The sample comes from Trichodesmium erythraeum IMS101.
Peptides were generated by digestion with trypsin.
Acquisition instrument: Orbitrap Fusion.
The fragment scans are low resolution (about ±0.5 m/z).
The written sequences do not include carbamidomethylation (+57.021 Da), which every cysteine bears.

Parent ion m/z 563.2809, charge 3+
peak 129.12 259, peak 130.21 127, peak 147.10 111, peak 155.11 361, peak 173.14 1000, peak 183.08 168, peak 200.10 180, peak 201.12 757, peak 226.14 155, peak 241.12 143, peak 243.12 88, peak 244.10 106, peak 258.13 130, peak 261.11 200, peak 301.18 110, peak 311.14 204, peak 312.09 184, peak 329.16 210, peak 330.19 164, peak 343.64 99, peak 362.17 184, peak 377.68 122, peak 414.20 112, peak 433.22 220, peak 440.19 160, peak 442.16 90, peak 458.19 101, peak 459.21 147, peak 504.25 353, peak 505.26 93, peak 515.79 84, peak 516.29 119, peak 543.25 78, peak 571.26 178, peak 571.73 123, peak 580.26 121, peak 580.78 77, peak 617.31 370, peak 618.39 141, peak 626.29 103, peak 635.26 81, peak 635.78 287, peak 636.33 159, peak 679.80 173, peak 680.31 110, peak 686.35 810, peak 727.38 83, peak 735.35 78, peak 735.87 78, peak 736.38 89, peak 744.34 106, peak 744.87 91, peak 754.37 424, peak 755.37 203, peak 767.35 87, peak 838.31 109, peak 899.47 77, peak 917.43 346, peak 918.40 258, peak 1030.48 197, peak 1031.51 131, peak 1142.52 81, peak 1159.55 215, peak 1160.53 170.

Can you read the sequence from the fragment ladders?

Precursor record: m/z 563.2809 | charge 3+ | neutral mass 1686.821 Da.

Stepping through the y ions from the C-terminus, beginning from water plus a proton (19.018):
y1 147.10: +128.08 = K/Q
y2 261.11: +114.01 = N
y3 362.17: +101.06 = T
y4 433.22: +71.05 = A
y5 504.25: +71.03 = A
y6 617.31: +113.06 = L/I
y7 754.37: +137.06 = H
y8 917.43: +163.06 = Y
y9 1030.48: +113.05 = L/I
y10 1159.55: +129.07 = E
Between the last y ion and the whole peptide (MH+): 528.28 = residues not identified by this step

These singly charged ions give only part of the sequence: [528.28]ELYHLAATN(K/Q). Mass does not tell L from I, so L stands for either.

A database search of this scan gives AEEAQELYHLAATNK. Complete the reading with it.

528.28 Da is AEEAQ, whose residues add up to 528.218.
The peptide's calculated mass is 1686.821 Da.

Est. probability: 0.99
Fragment assignments: 147.10 y1+ | 173.14 a2+ | 183.08 b2-H2O+ | 201.12 b2+ | 243.12 y2-H2O+ | 244.10 y2-NH3+ | 261.11 y2+ | 362.17 y3+ | 377.68 y7++ | 433.22 y4+ | 504.25 y5+ | 505.26 y5+ 13C | 515.79 y9++ | 580.26 y10++ | 617.31 y6+ | 618.39 y6+ 13C | 679.80 y12++ | 735.35 y13-H2O++ | 744.34 y13++ | 754.37 y7+ | 755.37 y7+ 13C | 899.47 y8-H2O+ | 917.43 y8+ | 918.40 y8+ 13C | 1030.48 y9+ | 1031.51 y9+ 13C | 1142.52 y10-NH3+ | 1159.55 y10+ | 1160.53 y10+ 13C